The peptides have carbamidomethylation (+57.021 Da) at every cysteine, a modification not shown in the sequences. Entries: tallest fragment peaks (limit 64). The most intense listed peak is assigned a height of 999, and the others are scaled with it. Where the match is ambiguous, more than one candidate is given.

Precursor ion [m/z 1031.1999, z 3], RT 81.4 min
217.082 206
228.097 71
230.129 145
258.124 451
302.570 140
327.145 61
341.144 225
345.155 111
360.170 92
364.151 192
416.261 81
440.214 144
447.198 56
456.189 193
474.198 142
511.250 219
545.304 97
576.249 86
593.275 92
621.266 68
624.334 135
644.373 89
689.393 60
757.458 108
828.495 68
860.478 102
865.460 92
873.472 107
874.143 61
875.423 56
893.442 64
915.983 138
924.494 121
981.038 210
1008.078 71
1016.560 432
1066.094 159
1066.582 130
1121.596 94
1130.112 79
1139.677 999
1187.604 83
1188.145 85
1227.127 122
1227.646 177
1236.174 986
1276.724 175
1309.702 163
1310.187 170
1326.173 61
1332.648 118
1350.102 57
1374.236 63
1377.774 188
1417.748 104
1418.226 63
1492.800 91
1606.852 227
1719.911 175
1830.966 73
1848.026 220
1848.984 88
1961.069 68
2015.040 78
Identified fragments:
SE internal: 217.082
a2: 230.129
b2: 258.124
b3-H2O: 327.145
PDQ internal: 341.144
b3: 345.155
SEF internal: 364.151
y3: 416.261
PDQV internal: 440.214
b4-H2O: 456.189
b4: 474.198
PDQVA internal: 511.250
y4: 545.304
a5: 593.275
b5: 621.266
PDQVAI internal: 624.334
y5: 644.373
y12^2: 689.393
y6: 757.458
y7: 828.495
y15^2: 860.478
y16-NH3^2: 915.983
y16^2: 924.494
y17^2: 981.038
y18^2: 1016.560
y19^2: 1066.094
y20-NH3^2: 1121.596
y20^2: 1130.112
y10: 1139.677
y22-NH3^2: 1227.646
y22^2: 1236.174
y11: 1276.724
y23^2: 1309.702
y24^2: 1374.236
y12: 1377.774
y25^2: 1417.748
y13: 1492.800
y14: 1606.852
y15: 1719.911
y16-NH3: 1830.966
y16: 1848.026
y17: 1961.069
Candidate: AWSEFPDQVAIQLNDTHPTLAIVELQR, probability 0.99
Modified residues: none
Theoretical neutral mass: 3090.5774 Da
Precursor mass error: +0.1 ppm
Intensity explained: 80%
Bond coverage: 20 of 26
From protein: Alpha-1,4 glucan phosphorylase (ASPBRDRAFT_671154, A0A1L9UPZ3)

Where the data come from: The sample under study is from Aspergillus brasiliensis CBS 101740. Conditions of this sample: strain: CBS 101740; material: conidia; treatment: pulsed light; dose: 1.24 J/cm2. Digestion protease: trypsin. The instrument in this experiment was Q Exactive HF.